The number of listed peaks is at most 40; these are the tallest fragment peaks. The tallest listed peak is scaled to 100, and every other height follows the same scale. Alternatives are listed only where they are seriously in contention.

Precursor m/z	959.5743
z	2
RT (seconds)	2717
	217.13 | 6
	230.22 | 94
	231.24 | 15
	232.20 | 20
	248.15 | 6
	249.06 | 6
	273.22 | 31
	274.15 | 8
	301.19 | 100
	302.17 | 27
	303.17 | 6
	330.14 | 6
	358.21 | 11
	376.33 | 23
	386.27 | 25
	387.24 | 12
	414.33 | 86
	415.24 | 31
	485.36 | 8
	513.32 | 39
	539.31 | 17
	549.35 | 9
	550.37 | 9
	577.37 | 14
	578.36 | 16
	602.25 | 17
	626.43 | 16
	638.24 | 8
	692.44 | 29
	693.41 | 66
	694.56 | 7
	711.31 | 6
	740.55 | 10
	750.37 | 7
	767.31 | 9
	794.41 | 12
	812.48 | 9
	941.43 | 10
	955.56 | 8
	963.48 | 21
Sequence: (tmt)-ALVINTNPVEVYK(tmt) [99%]
Mods: a TMT 6/10/11-plex tag on the N-terminus and a TMT 6/10/11-plex tag on K13
Molecular formula: C83[13C]8H150N18[15N]2O24
Calculated mass: 1917.1341 Da
Error: -0.0 ppm
Intensity explained: 51%
Backbone bonds with an ion: 9 of 12
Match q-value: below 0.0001
Organism: Mus musculus
Fragment annotation: 376.33 is y1 +K(tmt), 539.31 is y2 +Y, 767.31 is y4 +EV, 963.48 is y6 +PV, 301.19 is b1 +(tmt)-A, 414.33 is b2 +L, 513.32 is b3 +V, 626.43 is b4 +I, 740.55 is b5 +N, 955.56 is b7 +TN, 358.21 is y1-18, 750.37 is y4-17, 273.22 is a1, 386.27 is a2, 485.36 is a3, 415.24 is b2 iso1

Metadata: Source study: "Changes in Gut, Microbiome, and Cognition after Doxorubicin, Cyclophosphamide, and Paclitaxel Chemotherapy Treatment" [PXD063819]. Species: Mus musculus. Mice were treated with chemotherapy (doxorubicin, cyclophosphamide and paclitaxel) to relate intestinal inflammation, gut microbiome changes and cognitive changes. Proteins were quantified in one TMT multiplex combining treated and control samples, split into basic-pH super-fractions. The proteins underwent trypsin digestion. The instrument in this experiment was Orbitrap Eclipse. MS2 resolution: low (0.5 m/z tolerance).